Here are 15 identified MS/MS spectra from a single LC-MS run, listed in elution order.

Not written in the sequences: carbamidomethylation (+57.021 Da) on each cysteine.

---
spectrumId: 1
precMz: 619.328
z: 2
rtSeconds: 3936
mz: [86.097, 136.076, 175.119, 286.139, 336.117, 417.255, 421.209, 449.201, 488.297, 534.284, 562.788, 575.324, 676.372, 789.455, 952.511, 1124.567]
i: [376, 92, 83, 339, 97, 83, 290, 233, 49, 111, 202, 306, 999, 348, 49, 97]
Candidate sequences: {"IGDYITSAGGKR": "very high, 99%"}
Calculated mass: 1236.6463 Da | Matched intensity: 100% | From protein: Octaprenyl diphosphate synthase (ispB, Q88Q11) | Organism: Pseudomonas putida
Fragment assignments: {"86.097": "imm(L/I)", "136.076": "imm(Y)", "175.119": "y1", "286.139": "b3", "336.117": "int. GDY", "417.255": "y4", "421.209": "a4", "449.201": "b4", "488.297": "y5", "534.284": "y10²⁺", "562.788": "y11²⁺", "575.324": "y6", "676.372": "y7", "789.455": "y8", "952.511": "y9", "1124.567": "y11"}

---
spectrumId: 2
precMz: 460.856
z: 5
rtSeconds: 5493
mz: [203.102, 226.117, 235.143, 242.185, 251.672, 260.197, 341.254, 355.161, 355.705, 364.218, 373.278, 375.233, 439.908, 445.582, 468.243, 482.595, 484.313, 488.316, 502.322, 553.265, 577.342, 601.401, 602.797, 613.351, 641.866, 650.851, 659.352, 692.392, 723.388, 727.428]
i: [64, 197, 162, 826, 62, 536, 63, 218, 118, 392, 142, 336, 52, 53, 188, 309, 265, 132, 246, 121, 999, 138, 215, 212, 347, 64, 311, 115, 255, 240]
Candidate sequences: {"LKVYAGAAHPHTAQQPQELKI": "high, 90%"}
Calculated mass: 2299.2437 Da | Matched intensity: 63% | From protein: Large ribosomal subunit protein uL13 (rplM, Q88N97) | Organism: Pseudomonas putida
Fragment assignments: {"226.117": "int. QP", "242.185": "b2", "260.197": "y2", "341.254": "b3", "355.161": "int. PQE", "355.705": "y6-NH3²⁺", "364.218": "y6²⁺", "373.278": "y3", "439.908": "b13³⁺", "468.243": "int. PQEL", "482.595": "b14³⁺", "484.313": "y4-H2O", "502.322": "y4", "613.351": "y5-NH3", "650.851": "b13-NH3²⁺", "659.352": "b13²⁺", "723.388": "b14²⁺", "727.428": "y6"}

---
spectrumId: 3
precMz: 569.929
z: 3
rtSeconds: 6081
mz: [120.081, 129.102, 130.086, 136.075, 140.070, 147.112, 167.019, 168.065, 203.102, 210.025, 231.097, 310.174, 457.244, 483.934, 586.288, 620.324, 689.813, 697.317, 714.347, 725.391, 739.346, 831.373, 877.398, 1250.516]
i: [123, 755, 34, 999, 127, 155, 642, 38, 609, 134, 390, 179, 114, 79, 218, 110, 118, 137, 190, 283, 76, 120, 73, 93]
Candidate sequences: {"TEVKDEEYQEFYK": "very high, 99%"}
Calculated mass: 1706.7675 Da | Matched intensity: 76% | From protein: Chaperone protein HtpG (htpG, Q88FB9) | Organism: Pseudomonas putida
Fragment assignments: {"120.081": "imm(F)", "129.102": "y1-H2O", "130.086": "y1-NH3", "136.075": "imm(Y)", "147.112": "y1", "203.102": "a2", "231.097": "b2", "310.174": "y2", "457.244": "y3", "586.288": "y4", "689.813": "y10²⁺", "697.317": "y5-NH3", "714.347": "y5", "739.346": "y11²⁺", "831.373": "b7", "877.398": "y6", "1250.516": "y9"}

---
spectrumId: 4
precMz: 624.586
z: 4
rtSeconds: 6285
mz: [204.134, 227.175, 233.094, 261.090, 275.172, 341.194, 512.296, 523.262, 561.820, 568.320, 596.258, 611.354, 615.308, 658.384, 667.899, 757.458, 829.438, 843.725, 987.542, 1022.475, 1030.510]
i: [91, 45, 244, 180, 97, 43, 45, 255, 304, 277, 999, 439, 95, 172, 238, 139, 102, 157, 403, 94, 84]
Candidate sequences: {"VKGQARPGTQVVIMSNGGFGGLHGK": "high, 90%"}
Calculated mass: 2494.3227 Da | Matched intensity: 36% | From protein: UDP-N-acetylmuramate--L-alanyl-gamma-D-glutamyl-meso-2,6-diaminoheptandioate ligase (mpl, Q88QE7) | Organism: Pseudomonas putida
Fragment assignments: {"204.134": "y2", "341.194": "y3", "512.296": "b10²⁺", "561.820": "b11²⁺", "568.320": "y6", "611.354": "b12²⁺", "667.899": "b13²⁺", "829.438": "y9", "1030.510": "y11"}

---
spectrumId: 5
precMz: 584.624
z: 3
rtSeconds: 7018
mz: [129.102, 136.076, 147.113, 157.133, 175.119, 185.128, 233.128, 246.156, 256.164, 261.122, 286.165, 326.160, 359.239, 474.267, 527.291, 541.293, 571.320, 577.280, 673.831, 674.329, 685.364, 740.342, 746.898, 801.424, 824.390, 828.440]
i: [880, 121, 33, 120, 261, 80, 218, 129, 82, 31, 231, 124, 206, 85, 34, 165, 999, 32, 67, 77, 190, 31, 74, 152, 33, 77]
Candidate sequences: {"SKMMVFTGNANPDLAR": "high, 90%"}
Calculated mass: 1750.8495 Da | Matched intensity: 51% | From protein: Ribose-phosphate pyrophosphokinase (prs, Q88PX6) | Organism: Pseudomonas putida
Fragment assignments: {"157.133": "int. LA-CO", "175.119": "y1", "185.128": "int. LA", "246.156": "y2", "286.165": "y5²⁺", "359.239": "y3", "474.267": "y4", "571.320": "y5", "577.280": "b5", "685.364": "y6"}

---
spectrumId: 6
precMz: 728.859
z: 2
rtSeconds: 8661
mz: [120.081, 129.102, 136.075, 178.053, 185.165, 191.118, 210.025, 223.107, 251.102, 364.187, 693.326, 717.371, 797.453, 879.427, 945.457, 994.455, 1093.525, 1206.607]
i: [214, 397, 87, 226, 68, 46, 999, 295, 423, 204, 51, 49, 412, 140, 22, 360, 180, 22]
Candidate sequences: {"SYLVDSVNEFQR": "high, 90%"}
Calculated mass: 1455.6994 Da | Matched intensity: 47% | From protein: DNA topoisomerase 4 subunit B (parE, Q88DB2) | Organism: Pseudomonas putida
Fragment assignments: {"120.081": "imm(F)", "136.075": "imm(Y)", "223.107": "a2", "251.102": "b2", "364.187": "b3", "693.326": "y5", "879.427": "y7", "994.455": "y8", "1093.525": "y9", "1206.607": "y10"}

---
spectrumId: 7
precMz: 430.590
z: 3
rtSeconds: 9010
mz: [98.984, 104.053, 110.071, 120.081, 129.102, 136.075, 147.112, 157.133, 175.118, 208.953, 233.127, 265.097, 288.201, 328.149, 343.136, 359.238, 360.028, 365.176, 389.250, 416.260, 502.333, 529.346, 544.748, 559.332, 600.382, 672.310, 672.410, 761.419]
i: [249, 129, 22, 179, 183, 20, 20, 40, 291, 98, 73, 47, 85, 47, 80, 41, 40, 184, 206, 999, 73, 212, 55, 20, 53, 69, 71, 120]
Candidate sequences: {"FKVVSEALGALR": "very high, 99%"}
Calculated mass: 1288.7503 Da | Matched intensity: 53% | From protein: Aspartate--tRNA(Asp/Asn) ligase (aspS, Q88NJ4) | Organism: Pseudomonas putida
Fragment assignments: {"120.081": "imm(F)", "175.118": "y1", "288.201": "y2", "359.238": "y3", "416.260": "y4", "529.346": "y5", "600.382": "y6", "761.419": "b7"}

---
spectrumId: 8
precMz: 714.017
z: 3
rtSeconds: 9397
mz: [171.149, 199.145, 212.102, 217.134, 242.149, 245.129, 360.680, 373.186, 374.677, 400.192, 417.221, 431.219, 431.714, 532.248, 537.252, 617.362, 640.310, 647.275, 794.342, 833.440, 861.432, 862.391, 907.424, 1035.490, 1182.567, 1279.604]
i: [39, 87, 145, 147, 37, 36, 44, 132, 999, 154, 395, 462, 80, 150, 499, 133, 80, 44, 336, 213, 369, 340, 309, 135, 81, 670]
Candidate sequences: {"RQDHPNIPFQLFDNGGER": "very high, 99%"}
Calculated mass: 2139.0246 Da | Matched intensity: 80% | From protein: Membrane protein insertase YidC (yidC, P0A140) | Organism: Pseudomonas putida
Fragment assignments: {"212.102": "int. PN", "217.134": "int. PF-CO", "242.149": "int. QL", "245.129": "int. PF", "373.186": "int. PFQ", "374.677": "b6²⁺", "400.192": "b3", "431.219": "b7²⁺", "532.248": "y5", "537.252": "b4", "640.310": "y11²⁺", "647.275": "y6", "794.342": "y7", "833.440": "a7", "861.432": "b7", "907.424": "y8", "1035.490": "y9", "1279.604": "y11"}

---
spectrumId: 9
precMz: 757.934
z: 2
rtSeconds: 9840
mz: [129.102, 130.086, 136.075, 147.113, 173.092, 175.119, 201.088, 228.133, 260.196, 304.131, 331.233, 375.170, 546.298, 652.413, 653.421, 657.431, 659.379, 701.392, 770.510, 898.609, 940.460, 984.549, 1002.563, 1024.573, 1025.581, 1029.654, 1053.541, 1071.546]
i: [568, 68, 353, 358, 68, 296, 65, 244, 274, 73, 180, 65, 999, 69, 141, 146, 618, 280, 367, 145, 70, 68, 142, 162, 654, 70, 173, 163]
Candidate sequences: {"INEEMKIAAAIALK": "very high, 99%"}
Calculated mass: 1513.8538 Da | Matched intensity: 44% | From protein: NADP-dependent malic enzyme (maeB, Q88CU5) | Organism: Pseudomonas putida
Fragment assignments: {"129.102": "y1-H2O", "130.086": "y1-NH3", "147.113": "y1", "228.133": "b2", "260.196": "y2", "331.233": "y3", "657.431": "y7", "701.392": "y13²⁺", "770.510": "y8", "898.609": "y9", "1029.654": "y10", "1053.541": "b10-H2O", "1071.546": "b10"}

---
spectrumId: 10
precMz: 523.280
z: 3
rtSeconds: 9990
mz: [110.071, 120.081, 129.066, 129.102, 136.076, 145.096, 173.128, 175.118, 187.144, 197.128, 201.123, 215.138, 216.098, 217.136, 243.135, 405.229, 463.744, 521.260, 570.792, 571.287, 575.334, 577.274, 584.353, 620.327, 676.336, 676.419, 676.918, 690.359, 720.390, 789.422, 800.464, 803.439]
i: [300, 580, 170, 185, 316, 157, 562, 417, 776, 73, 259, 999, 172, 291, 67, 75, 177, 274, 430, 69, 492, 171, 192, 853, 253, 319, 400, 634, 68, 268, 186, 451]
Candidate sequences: {"GASLVVDHLVECIR": "very high, 99%"}
Calculated mass: 1566.8188 Da | Matched intensity: 33% | From protein: Transcriptional regulator, LysR family (PP_3779, Q88GE5) | Organism: Pseudomonas putida
Fragment assignments: {"110.071": "imm(H)", "129.066": "b2", "175.118": "y1", "216.098": "b3", "463.744": "y7²⁺", "521.260": "y8²⁺", "570.792": "y9²⁺", "577.274": "y4", "620.327": "y10²⁺", "676.336": "y5", "720.390": "y12²⁺", "789.422": "y6"}

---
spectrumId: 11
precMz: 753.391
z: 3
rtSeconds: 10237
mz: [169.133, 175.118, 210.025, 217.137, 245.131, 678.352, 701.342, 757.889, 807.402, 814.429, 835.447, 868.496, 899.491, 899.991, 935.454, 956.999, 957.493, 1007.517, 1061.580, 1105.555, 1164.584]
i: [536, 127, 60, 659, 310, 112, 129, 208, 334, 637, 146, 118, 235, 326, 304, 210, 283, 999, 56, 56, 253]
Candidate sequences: {"LMTDGILLAETQHDRFLER": "high, 90%"}
Calculated mass: 2257.1525 Da | Matched intensity: 70% | From protein: RNA helicase (hrpA, Q88EC0) | Organism: Pseudomonas putida
Fragment assignments: {"175.118": "y1", "217.137": "a2", "245.131": "b2", "701.342": "y11²⁺", "757.889": "y12²⁺", "814.429": "y13²⁺", "835.447": "y6", "899.491": "y15²⁺", "899.991": "y15²⁺ 13C", "956.999": "y16²⁺", "957.493": "y16²⁺ 13C", "1007.517": "y17²⁺"}

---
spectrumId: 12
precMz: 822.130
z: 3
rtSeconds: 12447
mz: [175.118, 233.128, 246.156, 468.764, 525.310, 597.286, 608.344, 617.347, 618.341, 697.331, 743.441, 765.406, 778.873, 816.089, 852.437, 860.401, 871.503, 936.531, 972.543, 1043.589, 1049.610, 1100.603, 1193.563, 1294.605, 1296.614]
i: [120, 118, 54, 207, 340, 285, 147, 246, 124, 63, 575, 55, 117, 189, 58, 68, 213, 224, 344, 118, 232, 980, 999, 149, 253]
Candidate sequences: {"VEVRPNQLLTTLGATQGLDLVAR": "high, 90%"}
Calculated mass: 2463.3809 Da | Matched intensity: 58% | From protein: Transcriptional regulator, GntR family (PP_1109, Q88NU5) | Organism: Pseudomonas putida
Fragment assignments: {"175.118": "y1", "246.156": "y2", "468.764": "b8²⁺", "525.310": "b9²⁺", "617.347": "b11-H2O²⁺", "743.441": "y7", "871.503": "y8", "936.531": "b8", "972.543": "y9", "1043.589": "y10", "1049.610": "b9", "1100.603": "y11"}

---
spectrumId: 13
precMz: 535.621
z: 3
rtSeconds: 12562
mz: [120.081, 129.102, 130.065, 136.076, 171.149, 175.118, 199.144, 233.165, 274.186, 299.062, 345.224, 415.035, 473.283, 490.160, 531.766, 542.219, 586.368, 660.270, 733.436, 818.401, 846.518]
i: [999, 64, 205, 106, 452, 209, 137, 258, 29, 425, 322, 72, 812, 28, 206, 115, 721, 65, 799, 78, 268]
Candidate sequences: {"VVDGMDAALFIQAVR": "very high, 99%"}
Calculated mass: 1603.8392 Da | Matched intensity: 75%
Fragment assignments: {"120.081": "imm(F)", "171.149": "a2", "175.118": "y1", "199.144": "b2", "274.186": "y2", "345.224": "y3", "473.283": "y4", "586.368": "y5", "733.436": "y6", "846.518": "y7"}

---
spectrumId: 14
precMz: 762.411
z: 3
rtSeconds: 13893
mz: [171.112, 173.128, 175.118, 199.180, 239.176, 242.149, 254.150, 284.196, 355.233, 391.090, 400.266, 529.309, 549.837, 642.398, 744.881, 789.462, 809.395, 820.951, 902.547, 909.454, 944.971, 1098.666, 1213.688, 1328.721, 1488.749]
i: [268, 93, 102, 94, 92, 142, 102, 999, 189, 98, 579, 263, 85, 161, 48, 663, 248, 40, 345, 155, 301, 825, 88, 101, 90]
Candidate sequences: {"GLLIASIECDDPVIFLEPKR": "very high, 99%"}
Calculated mass: 2284.2137 Da | Matched intensity: 88%
Fragment assignments: {"171.112": "b2", "175.118": "y1", "284.196": "b3", "391.090": "int. CDD", "400.266": "y3", "529.309": "y4", "549.837": "y9²⁺", "642.398": "y5", "744.881": "y12²⁺", "789.462": "y6", "809.395": "y13²⁺", "902.547": "y7", "909.454": "y15²⁺", "944.971": "y16²⁺", "1098.666": "y9", "1213.688": "y10", "1328.721": "y11", "1488.749": "y12"}

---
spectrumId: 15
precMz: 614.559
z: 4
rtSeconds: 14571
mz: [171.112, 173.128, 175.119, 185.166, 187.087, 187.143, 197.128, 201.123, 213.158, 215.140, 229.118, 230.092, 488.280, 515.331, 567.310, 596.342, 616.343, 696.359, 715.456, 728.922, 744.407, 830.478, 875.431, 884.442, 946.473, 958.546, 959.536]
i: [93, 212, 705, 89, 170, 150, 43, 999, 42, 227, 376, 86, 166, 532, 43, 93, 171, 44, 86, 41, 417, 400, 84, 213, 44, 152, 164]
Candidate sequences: {"DLTIAKYDAELFEAMQQEALR": "high, 90%"}
Calculated mass: 2454.2101 Da | Matched intensity: 58% | From protein: Serine hydroxymethyltransferase 2 (glyA2, Q88Q27) | Organism: Pseudomonas putida
Fragment assignments: {"175.119": "y1", "187.143": "int. LT-CO", "197.128": "int. LT-H2O", "201.123": "a2", "215.140": "int. LT", "229.118": "b2", "488.280": "y4", "616.343": "y5", "744.407": "y6", "875.431": "y7", "946.473": "y8"}

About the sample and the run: The sample derives from Pseudomonas putida KT2440. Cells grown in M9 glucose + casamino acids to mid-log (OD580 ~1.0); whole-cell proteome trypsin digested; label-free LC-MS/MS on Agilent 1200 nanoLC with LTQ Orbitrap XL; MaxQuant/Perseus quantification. Recorded for this sample: strain: PaW85 (KT2440 isogenic); material: whole cells; genotype: truA deletion; medium: M9 glucose + casamino acids; time: mid-log phase. Peptides were generated by digestion with trypsin. Spectra were acquired on LTQ Orbitrap XL.